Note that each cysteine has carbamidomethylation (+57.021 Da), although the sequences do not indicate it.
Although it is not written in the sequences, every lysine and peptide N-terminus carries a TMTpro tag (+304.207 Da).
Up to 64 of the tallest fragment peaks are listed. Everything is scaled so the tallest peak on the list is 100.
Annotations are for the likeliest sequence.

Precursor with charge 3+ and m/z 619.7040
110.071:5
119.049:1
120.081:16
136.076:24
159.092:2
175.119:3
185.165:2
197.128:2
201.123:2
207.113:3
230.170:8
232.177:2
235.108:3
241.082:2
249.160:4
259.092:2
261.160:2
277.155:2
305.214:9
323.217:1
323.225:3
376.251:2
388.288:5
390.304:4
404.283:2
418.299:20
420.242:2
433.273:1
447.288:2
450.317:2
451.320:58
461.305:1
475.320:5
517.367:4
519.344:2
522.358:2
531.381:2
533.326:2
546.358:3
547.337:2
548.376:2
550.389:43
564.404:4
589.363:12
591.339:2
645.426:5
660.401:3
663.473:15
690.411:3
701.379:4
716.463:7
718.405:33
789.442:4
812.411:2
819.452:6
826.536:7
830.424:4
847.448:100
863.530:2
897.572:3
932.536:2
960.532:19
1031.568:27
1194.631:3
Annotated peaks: 451.320 (y1), 550.389 (y2), 663.473 (y3), 826.536 (y4), 897.572 (y5), 418.299 (b1), 475.320 (b2), 589.363 (b3), 718.405 (b4), 847.448 (b5), 960.532 (b6), 1031.568 (b7), 1194.631 (b8), 701.379 (b4-NH3), 830.424 (b5-NH3), 390.304 (a1), 690.411 (a4), 819.452 (a5), 932.536 (a6), 207.113 (int. AY-CO), 235.108 (int. AY), 241.082 (int. EE-H2O), 249.160 (int. YL-CO), 259.092 (int. EE), 277.155 (int. YL), 136.076 (Imm-Y), 305.214 (intact tag)
Peptide: IGNEEIAYLVK
Match confidence: 0.99
Lower-ranked matches: none
Modifications: only the fixed ones; Elemental formula: C73[13C]14H143N15[15N]4O24; Precursor mass error: -0.1 ppm; Explained intensity: 79%; Cleavages seen: 10 of 10; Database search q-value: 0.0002; Protein: Replication factor C subunit 4 (Rfc4, Q99J62); Protein positions: 222-232; Protein's organism: Mus musculus

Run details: Sample source (organism): Mus musculus. Conditions of this sample: material: chondrocytes; extract: total protein (unenriched); fraction: 07. The proteins had been digested by trypsin. MS instrument: Orbitrap Fusion Lumos.